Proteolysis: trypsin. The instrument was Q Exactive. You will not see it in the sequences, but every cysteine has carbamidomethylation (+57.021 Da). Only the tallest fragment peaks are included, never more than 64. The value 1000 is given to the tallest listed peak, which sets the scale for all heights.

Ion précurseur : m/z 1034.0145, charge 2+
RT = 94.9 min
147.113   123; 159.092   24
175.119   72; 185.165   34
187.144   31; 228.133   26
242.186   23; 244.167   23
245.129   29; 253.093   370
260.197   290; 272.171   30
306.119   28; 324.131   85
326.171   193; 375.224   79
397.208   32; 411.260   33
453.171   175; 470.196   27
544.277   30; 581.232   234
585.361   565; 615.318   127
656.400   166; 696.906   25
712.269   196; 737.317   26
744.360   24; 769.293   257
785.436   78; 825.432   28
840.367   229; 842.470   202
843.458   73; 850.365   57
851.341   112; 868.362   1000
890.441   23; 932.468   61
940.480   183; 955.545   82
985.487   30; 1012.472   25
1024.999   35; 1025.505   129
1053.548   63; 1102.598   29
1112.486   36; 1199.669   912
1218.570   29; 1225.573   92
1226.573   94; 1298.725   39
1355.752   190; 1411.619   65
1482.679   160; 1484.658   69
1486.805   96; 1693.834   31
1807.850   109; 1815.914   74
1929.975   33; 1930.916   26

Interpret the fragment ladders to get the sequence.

The precursor, m/z 1034.0145 with charge state 2+, has neutral mass 2066.014 Da.

y series, reading in from the C-terminus, initial value water plus a proton (19.018):
y1 147.113: +128.095 = K
y2 260.197: +113.084 = L/I
y3 375.224: +115.027 = D
y5 585.361: +210.137 = a gap (could be L/I + P, in either order)
y6 656.400: +71.039 = A
y7 785.436: +129.036 = E
y8 842.470: +57.034 = G
y9 955.545: +113.075 = L/I
y10 1102.598: +147.053 = F
y11 1199.669: +97.071 = P
y12 1298.725: +99.056 = V
y13 1355.752: +57.027 = G
y14 1486.805: +131.053 = M
y(n) 1929.975: +443.170 = residues left unassigned
From the last y ion up to MH+: 137.05 = H

The b series is read from the N-terminus and starts from a proton (1.007):
b2 253.093: +252.086 = a gap (could be D + H, in either order)
b3 324.131: +71.038 = A
b4 453.171: +129.040 = E
b5 581.232: +128.061 = Q
b6 712.269: +131.037 = M
b7 769.293: +57.024 = G
b8 868.362: +99.069 = V
b10 1112.486: +244.124 = a gap (could be F + P, or L/I + M, in either order)
b11 1225.573: +113.087 = L/I
b13 1411.619: +186.046 = a gap (could be A + D, or E + G, in either order)

Joining the ladders at b 253.093 and y 1929.975: 115.04 = D

What the steps support is HDAEQMGVPFLGEA<gap 210.137>DLK; they leave the rest open. Read L as L or I.

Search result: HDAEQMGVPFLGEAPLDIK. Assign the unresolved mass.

The gap of 210.137 is PL, calculated 210.137.
Peptide mass: 2066.014 Da (calculated).

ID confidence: 0.99
Peak labels:
| m/z | ion |
|---|---|
| 868.362 | b(8) |
| 1199.669 | y(11) |
| 585.361 | y(5) |
| 253.093 | b(2) |
| 260.197 | y(2) |
| 769.293 | b(7) |
| 581.232 | b(5) |
| 840.367 | a(8) |
| 842.470 | y(8) |
| 712.269 | b(6) |
| 326.171 | internal PLD |
| 1355.752 | y(13) |
| 453.171 | b(4) |
| 656.400 | y(6) |
| 1482.679 | b(14) |
| 1025.505 | parent-NH3(2+) |
| 615.318 | internal PFLGEA |
| 147.113 | y(1) |
| 851.341 | b(8)-NH3 |
| 1807.850 | b(17) |
| 1486.805 | y(14) |
| 1226.573 | b(11) M+1 |
| 1225.573 | b(11) |
| 324.131 | b(3) |
| 955.545 | y(9) |
| 375.224 | y(3) |
| 785.436 | y(7) |
| 1411.619 | b(13) |
| 850.365 | b(8)-H2O |
| 1298.725 | y(12) |
| 1112.486 | b(10) |
| 1024.999 | parent-H2O(2+) |
| 1929.975 | y(18) |
| 397.208 | internal APLD |
| 544.277 | internal PFLGE |
| 245.129 | internal PF |
| 1102.598 | y(10) |
| 306.119 | b(3)-H2O |
| 825.432 | y(8)-NH3 |
| 242.186 | y(2)-H2O |